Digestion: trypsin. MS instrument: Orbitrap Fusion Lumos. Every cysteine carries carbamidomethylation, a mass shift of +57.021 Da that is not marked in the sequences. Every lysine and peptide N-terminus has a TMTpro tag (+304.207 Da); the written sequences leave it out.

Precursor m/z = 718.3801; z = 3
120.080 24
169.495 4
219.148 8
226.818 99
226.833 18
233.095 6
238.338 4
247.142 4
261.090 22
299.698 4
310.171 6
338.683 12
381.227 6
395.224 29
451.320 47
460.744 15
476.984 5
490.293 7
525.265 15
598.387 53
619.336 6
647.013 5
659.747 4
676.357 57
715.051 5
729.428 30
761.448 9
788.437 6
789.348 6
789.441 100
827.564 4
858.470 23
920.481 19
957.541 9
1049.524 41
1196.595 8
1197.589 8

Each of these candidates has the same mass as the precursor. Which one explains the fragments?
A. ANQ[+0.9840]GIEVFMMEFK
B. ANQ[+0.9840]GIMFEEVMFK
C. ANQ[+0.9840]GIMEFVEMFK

C. Matched b and y ions: 8 for A, 11 for B and 13 for C.

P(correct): 0.90
Other candidates: AN[+0.9840]QGIMEFVEMFK (0.05)
Fragment matches (top candidate): {"imm(F)": 120.080, "internal-FV-28": 219.148, "internal-ME-28": 233.095, "internal-FV": 247.142, "internal-ME": 261.090, "y2^2+": 299.698, "y1": 451.320, "b2": 490.293, "y2": 598.387, "b3": 619.336, "b4": 676.357, "y3": 729.428, "a5": 761.448, "b5": 789.441, "y4": 858.470, "b6": 920.481, "y5": 957.541, "b7": 1049.524, "b8": 1196.595, "b8 13C": 1197.589}